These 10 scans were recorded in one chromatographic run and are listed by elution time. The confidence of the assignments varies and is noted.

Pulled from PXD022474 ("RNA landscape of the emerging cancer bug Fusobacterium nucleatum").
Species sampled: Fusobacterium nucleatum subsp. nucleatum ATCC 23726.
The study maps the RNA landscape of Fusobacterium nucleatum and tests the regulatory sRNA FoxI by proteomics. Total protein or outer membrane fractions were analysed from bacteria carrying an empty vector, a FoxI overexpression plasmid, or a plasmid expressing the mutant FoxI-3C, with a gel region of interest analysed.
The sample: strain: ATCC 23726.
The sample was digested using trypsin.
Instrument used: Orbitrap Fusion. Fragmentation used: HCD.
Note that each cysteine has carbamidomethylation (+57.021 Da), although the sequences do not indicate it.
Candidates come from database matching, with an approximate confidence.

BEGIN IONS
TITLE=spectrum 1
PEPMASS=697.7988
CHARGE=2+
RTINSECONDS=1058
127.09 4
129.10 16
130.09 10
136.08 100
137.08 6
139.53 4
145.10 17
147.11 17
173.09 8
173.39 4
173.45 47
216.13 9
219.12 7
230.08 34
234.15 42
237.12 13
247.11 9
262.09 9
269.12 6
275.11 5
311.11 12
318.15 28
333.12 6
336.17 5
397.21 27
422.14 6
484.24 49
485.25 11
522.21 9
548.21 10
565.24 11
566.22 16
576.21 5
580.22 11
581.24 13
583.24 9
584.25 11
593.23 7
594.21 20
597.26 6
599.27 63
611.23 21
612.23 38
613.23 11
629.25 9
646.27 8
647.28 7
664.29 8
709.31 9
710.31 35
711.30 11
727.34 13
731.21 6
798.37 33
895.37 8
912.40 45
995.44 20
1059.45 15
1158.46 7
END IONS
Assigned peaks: 129.10 (y1-H2O), 130.09 (y1-NH3), 136.08 (Y immonium), 137.08 (Y immonium+i), 145.10 (a2), 147.11 (y1), 173.09 (b2), 216.13 (y2-H2O), 234.15 (y2), 262.09 (int M(+15.99)N), 311.11 (int YM(+15.99)), 318.15 (b3-H2O), 333.12 (int M(+15.99)NA), 397.21 (y3), 484.24 (y4), 599.27 (y5), 709.31 (y6-H2O), 710.31 (y6-NH3), 727.34 (y6), 798.37 (y7), 895.37 (y8-NH3), 912.40 (y8), 995.44 (y9-CH4SO), 1059.45 (y9)
Likeliest peptide: ATYM(+15.99)NAQN(+0.98)SYSK, near certain
Share of listed intensity explained: 59% | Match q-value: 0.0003 | Measured neutral mass: 1393.583 Da

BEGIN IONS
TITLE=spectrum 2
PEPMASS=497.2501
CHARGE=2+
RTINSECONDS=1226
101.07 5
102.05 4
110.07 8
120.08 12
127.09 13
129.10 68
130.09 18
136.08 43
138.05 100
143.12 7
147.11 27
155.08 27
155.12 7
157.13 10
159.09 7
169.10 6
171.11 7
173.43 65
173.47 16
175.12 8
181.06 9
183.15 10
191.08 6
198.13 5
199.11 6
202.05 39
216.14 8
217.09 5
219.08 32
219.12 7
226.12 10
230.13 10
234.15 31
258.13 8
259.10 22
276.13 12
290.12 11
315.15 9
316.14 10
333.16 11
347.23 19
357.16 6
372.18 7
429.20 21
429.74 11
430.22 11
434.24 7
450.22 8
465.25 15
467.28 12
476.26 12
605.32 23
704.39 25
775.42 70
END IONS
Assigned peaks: 102.05 (E immonium), 129.10 (y1-H2O), 130.09 (y1-NH3), 147.11 (y1), 155.08 (b2-CH4SO), 191.08 (a2), 216.14 (y2-H2O), 219.08 (b2), 226.12 (b3-CH4SO), 230.13 (y4-NH3(2+)), 234.15 (y2), 290.12 (b3), 347.23 (y3), 465.25 (prec-CH4SO(2+)), 476.26 (y4), 605.32 (y5), 704.39 (y6), 775.42 (y7)
Likeliest peptide: AM(+15.99)AVEELSK, near certain
Share of listed intensity explained: 43% | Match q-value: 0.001 | Measured neutral mass: 992.486 Da

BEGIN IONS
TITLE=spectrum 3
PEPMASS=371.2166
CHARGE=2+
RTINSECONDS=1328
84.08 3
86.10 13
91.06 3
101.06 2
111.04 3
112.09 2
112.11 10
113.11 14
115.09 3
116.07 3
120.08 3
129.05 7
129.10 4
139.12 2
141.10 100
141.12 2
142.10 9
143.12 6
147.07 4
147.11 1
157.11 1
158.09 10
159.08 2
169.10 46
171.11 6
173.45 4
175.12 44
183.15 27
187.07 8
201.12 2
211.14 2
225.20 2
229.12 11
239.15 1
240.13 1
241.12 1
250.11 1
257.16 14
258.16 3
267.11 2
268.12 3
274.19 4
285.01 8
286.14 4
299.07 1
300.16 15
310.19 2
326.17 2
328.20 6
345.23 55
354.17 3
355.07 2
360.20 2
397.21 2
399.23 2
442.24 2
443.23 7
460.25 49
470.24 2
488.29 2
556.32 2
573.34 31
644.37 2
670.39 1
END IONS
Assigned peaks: 86.10 (L/I immonium), 112.09 (R-NH3 immonium), 141.10 (a2), 143.12 (int AV-CO), 157.11 (y1-H2O), 158.09 (y1-NH3), 159.08 (int DA-CO), 169.10 (b2), 171.11 (int AV), 175.12 (y1), 187.07 (int DA), 201.12 (int ID-CO), 229.12 (int ID), 257.16 (y2-NH3), 274.19 (y2), 286.14 (int DAV), 300.16 (int AID), 328.20 (y3-NH3), 345.23 (y3), 397.21 (b4), 442.24 (y4-H2O), 443.23 (y4-NH3), 460.25 (y4), 556.32 (y5-NH3), 573.34 (y5), 644.37 (y6)
Likeliest peptide: (+26.02)-AAIDAVR, very likely
Share of listed intensity explained: 75% | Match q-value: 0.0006 | Measured neutral mass: 740.419 Da

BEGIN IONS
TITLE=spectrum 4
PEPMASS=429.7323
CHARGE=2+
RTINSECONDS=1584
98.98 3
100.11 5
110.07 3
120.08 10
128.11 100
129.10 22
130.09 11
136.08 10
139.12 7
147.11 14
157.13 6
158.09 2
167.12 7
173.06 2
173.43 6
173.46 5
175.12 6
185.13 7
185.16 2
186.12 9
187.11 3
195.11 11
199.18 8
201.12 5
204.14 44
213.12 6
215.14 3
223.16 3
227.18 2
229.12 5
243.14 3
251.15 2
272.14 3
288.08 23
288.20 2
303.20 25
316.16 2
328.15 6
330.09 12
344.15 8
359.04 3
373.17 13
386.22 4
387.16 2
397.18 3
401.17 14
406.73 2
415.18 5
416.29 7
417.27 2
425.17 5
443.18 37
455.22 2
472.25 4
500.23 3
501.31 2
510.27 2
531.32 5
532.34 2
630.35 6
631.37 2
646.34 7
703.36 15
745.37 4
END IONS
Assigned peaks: 128.11 (a1), 129.10 (y1-H2O), 130.09 (y1-NH3), 147.11 (y1), 173.06 (int GD), 185.13 (a2), 186.12 (y2-H2O), 187.11 (y2-NH3), 195.11 (b2-H2O), 201.12 (int DL-CO), 204.14 (y2), 213.12 (b2), 229.12 (int DL), 288.08 (int GDD), 303.20 (y3), 328.15 (b3), 344.15 (int DDL), 401.17 (int GDDL), 415.18 (a4), 416.29 (y4), 425.17 (b4-H2O), 443.18 (b4), 531.32 (y5), 646.34 (y6), 703.36 (y7)
Likeliest peptide: (+42.01)-IGDDLVGK, very likely
Share of listed intensity explained: 70% | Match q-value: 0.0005 | Measured neutral mass: 857.450 Da

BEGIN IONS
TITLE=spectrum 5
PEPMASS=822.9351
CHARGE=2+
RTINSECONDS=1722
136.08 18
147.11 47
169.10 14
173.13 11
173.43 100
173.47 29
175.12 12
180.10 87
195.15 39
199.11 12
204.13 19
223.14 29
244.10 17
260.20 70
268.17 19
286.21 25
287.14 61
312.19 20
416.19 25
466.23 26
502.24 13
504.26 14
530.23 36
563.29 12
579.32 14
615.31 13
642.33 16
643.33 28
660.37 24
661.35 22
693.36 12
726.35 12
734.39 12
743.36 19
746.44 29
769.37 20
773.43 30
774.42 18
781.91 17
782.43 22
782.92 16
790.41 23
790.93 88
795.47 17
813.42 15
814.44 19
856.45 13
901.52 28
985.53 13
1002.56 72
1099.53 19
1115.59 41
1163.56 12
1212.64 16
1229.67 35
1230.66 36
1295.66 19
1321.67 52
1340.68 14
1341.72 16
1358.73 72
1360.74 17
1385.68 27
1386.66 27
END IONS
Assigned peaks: 147.11 (y1), 260.20 (y2), 287.14 (b2), 416.19 (b3), 504.26 (y4), 530.23 (b4), 660.37 (y5), 726.35 (b6-H2O), 901.52 (y7), 985.53 (y8-NH3), 1002.56 (y8), 1212.64 (y10-NH3), 1229.67 (y10), 1341.72 (y11-NH3), 1358.73 (y11), 1385.68 (b11)
Likeliest peptide: (+42.01)-IMENLTQIREDIK, very likely
Share of listed intensity explained: 32% | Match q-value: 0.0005 | Measured neutral mass: 1643.856 Da

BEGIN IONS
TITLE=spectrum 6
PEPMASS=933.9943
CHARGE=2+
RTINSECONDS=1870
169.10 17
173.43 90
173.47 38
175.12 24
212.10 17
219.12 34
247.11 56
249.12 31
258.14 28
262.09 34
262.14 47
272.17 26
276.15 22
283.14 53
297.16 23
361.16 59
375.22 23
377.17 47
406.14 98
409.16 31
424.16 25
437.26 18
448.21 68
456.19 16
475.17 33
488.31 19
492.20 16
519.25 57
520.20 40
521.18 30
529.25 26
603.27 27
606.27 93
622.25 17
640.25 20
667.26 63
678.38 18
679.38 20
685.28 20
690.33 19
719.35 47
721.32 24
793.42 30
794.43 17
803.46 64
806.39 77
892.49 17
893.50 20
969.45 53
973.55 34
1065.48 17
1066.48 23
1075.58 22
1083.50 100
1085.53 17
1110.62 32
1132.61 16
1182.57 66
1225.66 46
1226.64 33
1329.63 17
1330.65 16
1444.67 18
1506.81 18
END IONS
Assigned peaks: 219.12 (a2), 247.11 (b2), 258.14 (y2-H2O), 276.15 (y2), 361.16 (b3), 375.22 (y3), 488.31 (y4), 529.25 (b5), 690.33 (b13(2+)), 803.46 (y7), 973.55 (y9), 1110.62 (y10), 1225.66 (y11), 1506.81 (y14)
Likeliest peptide: M(+15.99)VNPAIN(+0.98)HGLPAFLVEK, near certain
Share of listed intensity explained: 21% | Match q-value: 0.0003 | Measured neutral mass: 1865.974 Da

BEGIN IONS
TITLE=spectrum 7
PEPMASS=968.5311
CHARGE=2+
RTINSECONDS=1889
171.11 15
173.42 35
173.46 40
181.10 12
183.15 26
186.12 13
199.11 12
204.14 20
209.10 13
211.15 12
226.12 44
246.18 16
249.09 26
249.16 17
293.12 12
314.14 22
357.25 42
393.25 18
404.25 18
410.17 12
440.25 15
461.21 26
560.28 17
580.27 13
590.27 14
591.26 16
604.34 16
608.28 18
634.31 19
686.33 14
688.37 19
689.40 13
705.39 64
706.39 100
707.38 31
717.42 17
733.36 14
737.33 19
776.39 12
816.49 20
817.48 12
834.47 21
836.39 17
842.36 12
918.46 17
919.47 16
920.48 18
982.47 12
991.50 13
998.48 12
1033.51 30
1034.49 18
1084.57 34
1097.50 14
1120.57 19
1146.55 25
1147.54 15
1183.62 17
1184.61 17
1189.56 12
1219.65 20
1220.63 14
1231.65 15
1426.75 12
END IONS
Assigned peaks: 186.12 (b2), 204.14 (y2), 404.25 (y4), 440.25 (b5-NH3), 604.34 (b6), 688.37 (y7-NH3), 705.39 (y7), 717.42 (b7), 816.49 (b8), 920.48 (y9), 991.50 (y10), 1120.57 (y11), 1219.65 (y12), 1231.65 (b12)
Likeliest peptide: KGISAFIVEANTPGFSIGK, near certain
Share of listed intensity explained: 22% | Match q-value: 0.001 | Measured neutral mass: 1935.048 Da

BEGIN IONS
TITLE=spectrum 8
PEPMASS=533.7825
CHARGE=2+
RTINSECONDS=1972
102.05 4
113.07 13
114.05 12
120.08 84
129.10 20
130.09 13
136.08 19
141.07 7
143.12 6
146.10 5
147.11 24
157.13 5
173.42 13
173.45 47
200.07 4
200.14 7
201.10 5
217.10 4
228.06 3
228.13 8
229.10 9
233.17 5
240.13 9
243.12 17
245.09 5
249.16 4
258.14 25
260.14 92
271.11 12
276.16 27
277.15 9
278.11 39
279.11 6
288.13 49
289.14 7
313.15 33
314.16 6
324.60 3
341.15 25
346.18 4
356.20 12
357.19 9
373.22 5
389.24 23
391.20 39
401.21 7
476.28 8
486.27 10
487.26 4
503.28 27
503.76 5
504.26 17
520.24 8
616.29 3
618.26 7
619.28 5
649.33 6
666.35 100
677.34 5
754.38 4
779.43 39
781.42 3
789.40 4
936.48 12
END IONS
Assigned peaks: 102.05 (E immonium), 113.07 (a1), 120.08 (F immonium), 129.10 (y1-H2O), 130.09 (y1-NH3), 136.08 (Y immonium), 141.07 (b1), 147.11 (y1), 200.14 (int NI-CO), 228.13 (int NI), 249.16 (int IY-CO), 258.14 (y2-H2O), 260.14 (a2), 271.11 (b2-NH3), 276.16 (y2), 277.15 (int IY), 278.11 (int YN), 288.13 (b2), 389.24 (y3), 391.20 (int IYN), 503.28 (y4), 520.24 (int YNIE), 666.35 (y5), 779.43 (y6)
Likeliest peptide: (+26.02)-NFIYNIEK, likely
Measured neutral mass: 1065.550 Da

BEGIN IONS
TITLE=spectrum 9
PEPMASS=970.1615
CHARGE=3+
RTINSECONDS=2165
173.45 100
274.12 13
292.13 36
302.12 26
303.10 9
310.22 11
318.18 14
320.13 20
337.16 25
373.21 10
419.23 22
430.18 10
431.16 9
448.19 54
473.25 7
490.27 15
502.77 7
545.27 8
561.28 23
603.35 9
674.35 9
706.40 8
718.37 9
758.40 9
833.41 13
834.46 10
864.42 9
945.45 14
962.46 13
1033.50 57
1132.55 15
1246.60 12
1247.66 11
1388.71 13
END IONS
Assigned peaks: 292.13 (a2), 302.12 (b2-H2O), 303.10 (b2-NH3), 318.18 (y3), 320.13 (b2), 419.23 (y4), 430.18 (b3-H2O), 431.16 (b3-NH3), 448.19 (b3), 473.25 (y5-NH3), 490.27 (y5), 561.28 (b4), 603.35 (y6), 674.35 (b5), 718.37 (y7), 833.41 (y8), 962.46 (y9), 1033.50 (y10), 1132.55 (y11), 1246.60 (y12), 1388.71 (y14)
Likeliest peptide: (+42.01)-NYQLLTLKPM(+15.99)IFAANVAEDDLATGNK, long shot
Measured neutral mass: 2907.463 Da

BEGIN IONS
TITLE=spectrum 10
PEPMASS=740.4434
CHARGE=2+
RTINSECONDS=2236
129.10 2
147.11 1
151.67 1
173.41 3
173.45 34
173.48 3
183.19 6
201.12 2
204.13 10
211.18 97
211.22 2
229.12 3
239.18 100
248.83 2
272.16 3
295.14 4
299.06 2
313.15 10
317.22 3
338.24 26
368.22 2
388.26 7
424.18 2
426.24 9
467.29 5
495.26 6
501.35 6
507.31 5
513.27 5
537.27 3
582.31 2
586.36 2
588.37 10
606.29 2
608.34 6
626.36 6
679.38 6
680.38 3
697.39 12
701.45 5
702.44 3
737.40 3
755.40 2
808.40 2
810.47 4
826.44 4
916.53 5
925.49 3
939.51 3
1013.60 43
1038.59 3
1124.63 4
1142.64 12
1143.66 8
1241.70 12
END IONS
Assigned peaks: 129.10 (y1-H2O), 147.11 (y1), 201.12 (int LS), 204.13 (y2), 211.18 (a2), 229.12 (int VE), 239.18 (b2), 272.16 (int SLA), 295.14 (int PSQ-H2O), 313.15 (int PSQ), 317.22 (y3), 338.24 (b3), 388.26 (y4), 426.24 (int PSQL), 467.29 (b4), 501.35 (y5), 507.31 (y10(2+)), 513.27 (int PSQLS), 588.37 (y6), 701.45 (y7), 916.53 (y9), 1013.60 (y10), 1124.63 (y11-H2O), 1142.64 (y11), 1241.70 (y12)
Likeliest peptide: (+26.02)-VLVEPSQLSLAIGK, very likely
Share of listed intensity explained: 74% | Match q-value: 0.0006 | Measured neutral mass: 1478.872 Da